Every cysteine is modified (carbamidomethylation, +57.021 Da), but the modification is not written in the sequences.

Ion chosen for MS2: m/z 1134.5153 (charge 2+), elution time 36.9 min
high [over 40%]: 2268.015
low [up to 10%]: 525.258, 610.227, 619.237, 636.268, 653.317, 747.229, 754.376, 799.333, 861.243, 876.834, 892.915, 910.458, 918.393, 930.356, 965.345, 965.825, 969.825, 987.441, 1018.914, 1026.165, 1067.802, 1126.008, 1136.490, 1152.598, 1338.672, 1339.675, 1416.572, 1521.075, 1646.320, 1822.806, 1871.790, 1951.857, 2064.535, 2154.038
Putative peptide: NYTQEYMADQ[Deamidated]LGVTQAGYSK (confidence 0.80) / NYTQEYMADQLGVTQAGYSK picked at isotope +1 (confidence 0.05)
Either deamidation, or the instrument picked a heavier isotope.
Observed mass: 2267.016 Da
Peak annotations, assuming the first: 525.258 [y5] | 619.237 [b5-NH3] | 636.268 [b5] | 653.317 [y6] | 754.376 [y7] | 799.333 [b6] | 910.458 [y9] | 930.356 [b7] | 987.441 [y18-NH3++] | 1126.008 [parent-NH3++] | 1152.598 [y11] | 1338.672 [y13] | 1339.675 [y13 iso1] | 1871.790 [b17] | 2268.015 [parent]

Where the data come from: The origin of the sample is Flavobacterium johnsoniae. Enzyme: trypsin. Measurements were performed with timsTOF Pro as the instrument.